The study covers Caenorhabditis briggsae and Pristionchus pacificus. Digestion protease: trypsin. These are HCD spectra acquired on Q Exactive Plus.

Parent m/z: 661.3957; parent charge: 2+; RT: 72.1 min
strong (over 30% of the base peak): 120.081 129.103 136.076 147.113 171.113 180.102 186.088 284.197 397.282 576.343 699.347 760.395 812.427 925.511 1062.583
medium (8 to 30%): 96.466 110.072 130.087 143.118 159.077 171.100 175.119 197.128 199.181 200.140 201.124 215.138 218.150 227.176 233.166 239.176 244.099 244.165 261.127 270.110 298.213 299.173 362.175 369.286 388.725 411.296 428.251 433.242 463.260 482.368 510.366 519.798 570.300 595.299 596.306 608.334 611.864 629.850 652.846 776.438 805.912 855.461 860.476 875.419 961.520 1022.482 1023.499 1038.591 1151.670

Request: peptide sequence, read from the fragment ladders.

The 2+ precursor at m/z 661.3957 corresponds to a neutral mass of 1320.777 Da.

y fragments, read from the C-terminus, starting with one water and one proton (19.018):
y1 147.113: +128.095 = K
y2 218.150: +71.037 = A
y? 433.242: +215.092 = possibly N + T, or Q + S
y? 570.300: +137.058 = H
y? 699.347: +129.047 = E
y? 812.427: +113.080 = L/I
y? 925.511: +113.084 = L/I
y? 1038.591: +113.080 = L/I
y? 1151.670: +113.079 = L/I
Spacing between the final y ion and MH+: 170.11 = possibly A + V, or G + L/I

b series | from N-terminus | start H+ (1.007):
b2 171.113: +170.106 = possibly A + V, or G + L/I
b3 284.197: +113.084 = L/I
b4 397.282: +113.085 = L/I
b5 510.366: +113.084 = L/I

Putting the steps together: [gap 170.106]LLLLEH[gap 215.092]AK. This is not a full sequence. Read L as L or I.

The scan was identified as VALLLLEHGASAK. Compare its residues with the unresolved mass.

- VA: calculated 170.106, observed 170.106
- GAS: calculated 215.091, observed 215.092
Whole peptide: calculated 1320.777 Da, measured 1320.777.

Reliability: 99%
Peaks accounted for: Imm-H 110.072 | y1-H2O 129.103 | y1-NH3 130.087 | a2 143.118 | y1 147.113 | int(AS) 159.077 | b2 171.113 | int(LL-CO) 199.181 | y2-H2O 200.140 | y2-NH3 201.124 | y2 218.150 | int(LL) 227.176 | b3 284.197 | int(ALL) 298.213 | a4 369.286 | b4 397.282 | int(ALLL) 411.296 | y5 433.242 | y9 2+ 463.260 | a5 482.368 | b5 510.366 | y10 2+ 519.798 | y6 570.300 | y11 2+ 576.343 | y12 2+ 611.864 | y7 699.347 | y8 812.427 | y9 925.511 | y10 1038.591 | y11 1151.670